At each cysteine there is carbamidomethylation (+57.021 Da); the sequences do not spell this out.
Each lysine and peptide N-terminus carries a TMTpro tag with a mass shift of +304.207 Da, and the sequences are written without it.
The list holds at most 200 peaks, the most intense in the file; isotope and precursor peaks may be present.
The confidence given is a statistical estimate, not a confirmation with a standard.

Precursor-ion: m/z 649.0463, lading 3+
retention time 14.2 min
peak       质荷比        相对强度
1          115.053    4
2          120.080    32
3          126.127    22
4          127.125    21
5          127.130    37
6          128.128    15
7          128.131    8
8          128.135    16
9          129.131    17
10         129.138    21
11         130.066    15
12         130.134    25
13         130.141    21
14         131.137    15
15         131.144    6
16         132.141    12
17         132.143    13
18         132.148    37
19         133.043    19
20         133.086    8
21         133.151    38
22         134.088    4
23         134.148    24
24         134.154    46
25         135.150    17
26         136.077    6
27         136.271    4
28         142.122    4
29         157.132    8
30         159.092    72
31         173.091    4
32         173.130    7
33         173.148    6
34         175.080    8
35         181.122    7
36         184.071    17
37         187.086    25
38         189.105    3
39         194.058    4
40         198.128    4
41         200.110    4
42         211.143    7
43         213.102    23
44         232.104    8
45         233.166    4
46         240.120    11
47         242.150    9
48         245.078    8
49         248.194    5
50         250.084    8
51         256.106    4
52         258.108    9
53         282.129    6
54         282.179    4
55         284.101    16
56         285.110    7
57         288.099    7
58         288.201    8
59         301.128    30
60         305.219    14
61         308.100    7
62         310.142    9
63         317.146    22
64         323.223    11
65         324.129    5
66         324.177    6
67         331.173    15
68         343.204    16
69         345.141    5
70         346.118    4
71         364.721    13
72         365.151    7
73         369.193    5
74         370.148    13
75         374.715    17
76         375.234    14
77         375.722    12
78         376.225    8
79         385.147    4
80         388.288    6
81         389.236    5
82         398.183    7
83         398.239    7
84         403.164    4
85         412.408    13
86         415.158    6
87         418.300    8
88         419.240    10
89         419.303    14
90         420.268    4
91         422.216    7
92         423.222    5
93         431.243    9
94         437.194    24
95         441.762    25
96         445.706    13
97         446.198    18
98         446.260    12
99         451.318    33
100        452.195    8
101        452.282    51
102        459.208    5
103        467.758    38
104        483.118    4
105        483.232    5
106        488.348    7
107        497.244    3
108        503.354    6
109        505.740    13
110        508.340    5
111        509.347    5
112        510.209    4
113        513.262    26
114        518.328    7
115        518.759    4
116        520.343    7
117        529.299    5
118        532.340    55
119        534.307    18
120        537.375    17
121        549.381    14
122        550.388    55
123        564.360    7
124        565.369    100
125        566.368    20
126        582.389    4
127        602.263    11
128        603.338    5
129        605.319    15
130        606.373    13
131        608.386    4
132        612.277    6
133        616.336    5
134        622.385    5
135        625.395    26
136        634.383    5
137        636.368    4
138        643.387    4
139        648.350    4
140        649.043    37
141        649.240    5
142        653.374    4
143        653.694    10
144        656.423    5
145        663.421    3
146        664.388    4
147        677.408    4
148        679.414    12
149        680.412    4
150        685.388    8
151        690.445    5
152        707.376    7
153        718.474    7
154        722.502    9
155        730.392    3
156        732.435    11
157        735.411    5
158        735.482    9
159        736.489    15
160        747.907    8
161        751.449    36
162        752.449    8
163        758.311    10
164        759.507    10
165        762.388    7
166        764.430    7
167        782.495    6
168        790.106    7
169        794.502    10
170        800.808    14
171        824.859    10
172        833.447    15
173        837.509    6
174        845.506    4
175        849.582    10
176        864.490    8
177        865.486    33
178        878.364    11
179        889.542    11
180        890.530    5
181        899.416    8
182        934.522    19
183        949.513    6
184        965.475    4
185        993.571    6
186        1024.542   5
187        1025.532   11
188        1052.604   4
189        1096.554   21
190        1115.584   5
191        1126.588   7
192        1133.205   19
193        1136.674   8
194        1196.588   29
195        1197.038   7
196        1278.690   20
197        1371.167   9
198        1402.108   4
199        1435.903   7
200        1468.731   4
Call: FLWNCALSVVK (secure)
Precursor mass error: +1.0 ppm
Explained intensity: 40%
Cleavages seen: 9 of 10
Protein: Phospholipid-transporting ATPase ABCA1 (ABCA1, O95477)
Observed mass: 1944.117 Da
Residues whose order the peaks leave open: S8-V9
Annotated peaks: 120.08 [imm. F], 126.13 [reporter ion], 127.13 [reporter ion], 127.13 [reporter ion], 128.13 [reporter ion], 128.13 [reporter ion], 128.14 [reporter ion], 129.13 [reporter ion], 129.14 [reporter ion], 130.13 [reporter ion], 130.14 [reporter ion], 131.14 [reporter ion], 131.14 [reporter ion], 132.14 [reporter ion], 132.14 [reporter ion], 132.15 [reporter ion], 133.04 [imm. C(cam)], 133.15 [reporter ion], 134.15 [reporter ion], 134.15 [reporter ion], 135.15 [reporter ion], 159.09 [imm. W], 346.12 [internal NCA], 451.32 [y_1], 452.28 [b_1], 537.38 [a_2], 550.39 [y_2], 565.37 [b_2], 566.37 [b_2 13C], 649.04 [p(3+)], 718.47 [y_4-H2O], 736.49 [y_4], 751.45 [b_3], 752.45 [b_3 13C], 849.58 [y_5], 865.49 [b_4], 1025.53 [b_5], 1096.55 [b_6]

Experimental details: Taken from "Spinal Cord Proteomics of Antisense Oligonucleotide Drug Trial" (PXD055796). The sample was sourced from Homo sapiens. Recorded for this sample: run type: fraction series; material: spinal cord tissue; extract: high-pH reversed-phase peptide fraction; fraction: 55. Proteins were digested with trypsin. Fragmentation was carried out by HCD, with Orbitrap Astral as the instrument.